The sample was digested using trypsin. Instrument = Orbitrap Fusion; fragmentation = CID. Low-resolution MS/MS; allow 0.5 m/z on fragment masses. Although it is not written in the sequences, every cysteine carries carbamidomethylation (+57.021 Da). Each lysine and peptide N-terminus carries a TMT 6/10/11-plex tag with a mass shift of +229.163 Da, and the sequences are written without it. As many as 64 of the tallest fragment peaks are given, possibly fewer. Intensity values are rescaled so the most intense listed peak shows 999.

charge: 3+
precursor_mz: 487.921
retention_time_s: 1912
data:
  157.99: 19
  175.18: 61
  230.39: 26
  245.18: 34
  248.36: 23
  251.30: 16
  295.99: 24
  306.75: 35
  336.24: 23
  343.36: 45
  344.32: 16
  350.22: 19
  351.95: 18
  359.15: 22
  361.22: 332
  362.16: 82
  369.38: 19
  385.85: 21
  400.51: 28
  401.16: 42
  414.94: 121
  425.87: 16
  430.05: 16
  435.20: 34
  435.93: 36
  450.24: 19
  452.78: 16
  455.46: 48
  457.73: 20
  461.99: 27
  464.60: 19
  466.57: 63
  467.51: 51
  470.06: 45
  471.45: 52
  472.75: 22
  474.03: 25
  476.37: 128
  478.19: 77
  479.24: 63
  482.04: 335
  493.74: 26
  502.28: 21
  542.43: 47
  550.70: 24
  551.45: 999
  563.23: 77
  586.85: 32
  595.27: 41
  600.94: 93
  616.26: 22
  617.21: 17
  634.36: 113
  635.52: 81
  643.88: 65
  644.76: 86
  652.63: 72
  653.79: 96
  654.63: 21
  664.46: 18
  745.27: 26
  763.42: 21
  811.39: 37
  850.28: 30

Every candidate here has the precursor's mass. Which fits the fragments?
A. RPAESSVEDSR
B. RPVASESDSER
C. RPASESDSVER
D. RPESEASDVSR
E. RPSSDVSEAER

Option D.

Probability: 0.99
What each peak is: 175.18 y1; 245.18 y2-NH3; 306.75 b3++; 361.22 y3; 362.16 y3 isotope; 414.94 b5++; 455.46 a2; 476.37 y4; 482.04 prec-H2O+++; 551.45 b8++; 563.23 y5; 600.94 b9++; 634.36 y6; 644.76 b10++; 763.42 y7